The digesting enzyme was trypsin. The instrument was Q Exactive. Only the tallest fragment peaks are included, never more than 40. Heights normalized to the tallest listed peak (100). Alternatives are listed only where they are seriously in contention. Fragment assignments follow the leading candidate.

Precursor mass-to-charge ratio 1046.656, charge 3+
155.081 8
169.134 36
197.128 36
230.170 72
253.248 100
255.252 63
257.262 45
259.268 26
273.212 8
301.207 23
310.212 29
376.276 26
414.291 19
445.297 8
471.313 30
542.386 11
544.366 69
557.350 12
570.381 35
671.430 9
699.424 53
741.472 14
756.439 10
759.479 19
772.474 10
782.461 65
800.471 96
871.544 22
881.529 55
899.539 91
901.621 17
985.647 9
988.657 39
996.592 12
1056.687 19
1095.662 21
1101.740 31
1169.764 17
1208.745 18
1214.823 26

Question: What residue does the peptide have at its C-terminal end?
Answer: Lysine (K)

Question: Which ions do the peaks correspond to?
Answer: {"int. GP": 155.081, "int. VP-CO": 169.134, "int. VP": 197.128, "tag ion": 230.170, "a1": 273.212, "b1": 301.207, "int. PVL": 310.212, "y1": 376.276, "b2": 414.291, "int. SK(tmt)": 445.297, "b3": 471.313, "a4": 542.386, "y3": 544.366, "b4": 570.381, "a5": 671.430, "b5": 699.424, "a6": 772.474, "b6-H2O": 782.461, "b6": 800.471, "a7": 871.544, "b7-H2O": 881.529, "b7": 899.539, "y4": 901.621, "y5": 988.657, "b8": 996.592, "b9": 1095.662, "y6": 1101.740, "b10": 1208.745, "y7": 1214.823}

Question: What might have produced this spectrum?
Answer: (tmt)-ALGVETVPVLVGPVSYLLLSK(tmt)PAK(tmt)
Posterior probability: 99%

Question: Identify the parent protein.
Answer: 5-methyltetrahydropteroyltriglutamate--homocysteine S-methyltransferase (KIW84_032937, A0A068LJH6, Pisum sativum), residues 146 to 169 (other genes whose proteins hold it: 1).

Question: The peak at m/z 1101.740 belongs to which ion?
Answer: The ion observed at m/z 1101.740 is y6. It represents the last 6 residues (LSKPAK), charge 1+.

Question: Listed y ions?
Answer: y1, y3, y4, y5, y6 and y7.